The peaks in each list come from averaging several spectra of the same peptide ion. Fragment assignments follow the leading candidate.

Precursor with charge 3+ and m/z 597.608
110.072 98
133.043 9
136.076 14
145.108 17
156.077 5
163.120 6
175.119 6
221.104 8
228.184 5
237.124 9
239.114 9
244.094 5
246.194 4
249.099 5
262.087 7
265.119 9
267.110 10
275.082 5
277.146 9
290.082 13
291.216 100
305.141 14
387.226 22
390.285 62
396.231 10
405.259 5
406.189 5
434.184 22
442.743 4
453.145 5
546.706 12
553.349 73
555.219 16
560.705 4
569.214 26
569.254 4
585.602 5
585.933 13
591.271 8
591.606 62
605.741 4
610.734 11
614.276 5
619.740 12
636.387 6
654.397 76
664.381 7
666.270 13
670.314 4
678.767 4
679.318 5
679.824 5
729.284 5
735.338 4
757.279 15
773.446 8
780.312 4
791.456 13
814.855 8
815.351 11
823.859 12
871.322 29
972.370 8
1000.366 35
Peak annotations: y1 291.216; y2 390.285; y3 553.349; y4 654.397; y5 791.456; y5++ 396.231; y9++ 679.318; b1 305.141; b2 434.184; b4 757.279; b5 871.322; b6 1000.366; b7++ 569.214; b8++ 619.740; y4-H2O 636.387; y5-H2O 773.446; y5-H2O++ 387.226; y9-H2O++ 670.314; b7-NH3++ 560.705; b8-H2O++ 610.734; a1 277.146; a2 406.189; a3 569.254; a4 729.284; a6 972.370; parent-H2O+++ 591.606; int. HT-H2O 221.104; int. TY-CO 237.124; int. HT 239.114; int. NE 244.094; int. EH-H2O 249.099; int. TY 265.119; int. EH 267.110; int. C[+57.0215]N 275.082; int. EYC[+57.0215] 453.145; immonium H 110.072; immonium C(cam) 133.043; immonium Y 136.076; intact tag 145.108; y9++ 13C 679.824
Proposed peptide: [+144.1021]-C[+57.0215]EYC[+57.0215]NEHTYVK[+144.1021]
Certainty: 0.99
Modified residues: an iTRAQ 4-plex tag on the N-terminus, carbamidomethylation on C1, carbamidomethylation on C4 and an iTRAQ 4-plex tag on K11
Calculated monoisotopic mass: 1789.8007 Da
Intensity explained: 83%
Bond coverage: 9 of 10

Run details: The sample was taken from Plasmodium falciparum. Fragmentation was carried out by HCD.